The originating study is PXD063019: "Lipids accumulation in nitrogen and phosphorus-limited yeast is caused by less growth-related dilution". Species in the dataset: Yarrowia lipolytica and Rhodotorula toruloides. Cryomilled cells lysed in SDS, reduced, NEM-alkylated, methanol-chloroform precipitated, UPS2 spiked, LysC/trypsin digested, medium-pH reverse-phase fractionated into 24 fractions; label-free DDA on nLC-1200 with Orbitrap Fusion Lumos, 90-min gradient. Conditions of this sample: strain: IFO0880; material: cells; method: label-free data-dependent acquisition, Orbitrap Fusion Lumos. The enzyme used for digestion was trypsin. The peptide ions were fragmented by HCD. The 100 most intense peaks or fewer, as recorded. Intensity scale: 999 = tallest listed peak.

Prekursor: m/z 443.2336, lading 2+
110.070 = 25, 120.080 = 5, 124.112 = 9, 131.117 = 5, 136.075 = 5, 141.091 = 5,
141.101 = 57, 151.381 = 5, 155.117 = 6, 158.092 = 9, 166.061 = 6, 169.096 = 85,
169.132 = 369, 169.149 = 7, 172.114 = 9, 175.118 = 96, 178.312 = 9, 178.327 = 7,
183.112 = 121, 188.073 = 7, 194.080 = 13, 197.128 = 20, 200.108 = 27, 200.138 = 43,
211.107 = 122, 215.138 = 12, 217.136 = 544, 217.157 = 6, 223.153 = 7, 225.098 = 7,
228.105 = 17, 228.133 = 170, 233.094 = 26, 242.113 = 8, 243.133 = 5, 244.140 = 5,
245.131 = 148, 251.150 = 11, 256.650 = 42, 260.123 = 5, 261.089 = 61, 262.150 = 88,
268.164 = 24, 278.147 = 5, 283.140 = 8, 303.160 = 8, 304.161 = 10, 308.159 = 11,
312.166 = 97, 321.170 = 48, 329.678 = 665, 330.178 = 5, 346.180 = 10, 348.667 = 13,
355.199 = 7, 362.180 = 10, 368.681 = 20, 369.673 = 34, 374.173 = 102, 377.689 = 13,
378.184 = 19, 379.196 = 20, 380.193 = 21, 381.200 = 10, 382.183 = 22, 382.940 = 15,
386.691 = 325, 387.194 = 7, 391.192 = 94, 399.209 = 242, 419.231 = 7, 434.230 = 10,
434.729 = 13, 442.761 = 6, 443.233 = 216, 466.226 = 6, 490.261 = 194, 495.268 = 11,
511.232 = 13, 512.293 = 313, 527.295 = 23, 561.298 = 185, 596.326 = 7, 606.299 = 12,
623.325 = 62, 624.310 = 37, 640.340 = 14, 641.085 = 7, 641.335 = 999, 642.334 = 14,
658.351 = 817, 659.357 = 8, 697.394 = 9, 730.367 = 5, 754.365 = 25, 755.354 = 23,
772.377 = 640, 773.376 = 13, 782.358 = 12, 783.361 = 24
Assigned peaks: 110.070 imm. H | 158.092 y1-NH3 | 175.118 y1 | 215.138 int. EI-CO | 217.136 a2 | 223.153 int. IH-CO | 225.098 int. HS | 233.094 int. ME-CO | 243.133 int. EI | 244.140 y2-H2O | 245.131 b2 | 251.150 int. IH | 256.650 y4(2+) | 261.089 int. ME | 262.150 y2 | 312.166 y5-H2O(2+) | 321.170 y5(2+) | 346.180 a3 | 362.180 int. EIH-H2O | 374.173 b3 | 377.689 y6-H2O(2+) | 380.193 int. EIH | 381.200 y3-H2O | 382.183 y3-NH3 | 386.691 y6(2+) | 387.194 y6(2+)+i | 399.209 y3 | 434.230 parent-H2O(2+) | 443.233 parent(2+) | 495.268 y4-NH3 | 511.232 int. MEIH | 512.293 y4 | 606.299 b5-H2O | 623.325 y5-H2O | 624.310 b5 | 641.335 y5 | 642.334 y5+i | 754.365 y6-H2O | 755.354 y6-NH3 | 772.377 y6 | 773.376 y6+i
Putative IDs:
#1 IMEIHSR, 0.99
Matched intensity: 56%
Bonds covered: 6 of 6
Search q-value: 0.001
Order not shown by the fragments: none
Likely interfering peptide: LNPAVSER, charge 2, m/z 443.24; its peaks: 228.133 b2 | 304.161 y2 | 391.192 y3 | 490.261 y4 | 561.298 y5 | 658.351 y6